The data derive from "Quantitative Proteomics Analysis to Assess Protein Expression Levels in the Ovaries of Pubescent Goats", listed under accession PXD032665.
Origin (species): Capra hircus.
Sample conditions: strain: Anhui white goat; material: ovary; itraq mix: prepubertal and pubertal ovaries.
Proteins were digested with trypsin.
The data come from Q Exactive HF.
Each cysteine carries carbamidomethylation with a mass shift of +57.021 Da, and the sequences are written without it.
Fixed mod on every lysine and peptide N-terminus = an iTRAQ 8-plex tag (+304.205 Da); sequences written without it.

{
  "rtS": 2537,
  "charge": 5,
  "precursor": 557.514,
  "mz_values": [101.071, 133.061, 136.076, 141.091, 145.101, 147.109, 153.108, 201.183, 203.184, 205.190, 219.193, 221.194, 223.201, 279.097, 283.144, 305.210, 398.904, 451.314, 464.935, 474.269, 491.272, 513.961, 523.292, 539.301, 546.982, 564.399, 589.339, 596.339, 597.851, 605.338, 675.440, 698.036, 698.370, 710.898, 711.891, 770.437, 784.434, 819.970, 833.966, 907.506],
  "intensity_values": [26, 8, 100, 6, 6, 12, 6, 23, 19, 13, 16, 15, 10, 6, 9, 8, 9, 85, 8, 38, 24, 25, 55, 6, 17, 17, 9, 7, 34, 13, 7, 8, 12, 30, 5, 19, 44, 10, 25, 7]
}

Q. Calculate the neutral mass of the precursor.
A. 2782.534 Da, calculated as (m/z − 1.00728) × 5.

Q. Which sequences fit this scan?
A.
1. ADKRDPEFVFYDQLK [almost certain, 99%]

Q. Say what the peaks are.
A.
101.071  imm Q
136.076  imm Y
279.097  YD internal
305.210  tag ion
398.904  b5(3+)
451.314  y1
474.269  b7(3+)
491.272  b2
523.292  b8(3+)
564.399  y2
589.339  b5-NH3(2+)
597.851  b5(2+)
605.338  b10(3+)
698.036  b12(3+)
698.370  b12(3+)+i
710.898  b7(2+)
784.434  b8(2+)
833.966  b9(2+)
907.506  b10(2+)

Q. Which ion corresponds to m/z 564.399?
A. You are looking at y2 at m/z 564.399, which corresponds to the last 2 residues (LK), charge 1+.

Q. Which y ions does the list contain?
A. y1 and y2.

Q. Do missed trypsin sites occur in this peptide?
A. 2 altogether: after K3 and R4.

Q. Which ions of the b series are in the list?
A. b2, b5, b7, b8, b9, b10 and b12.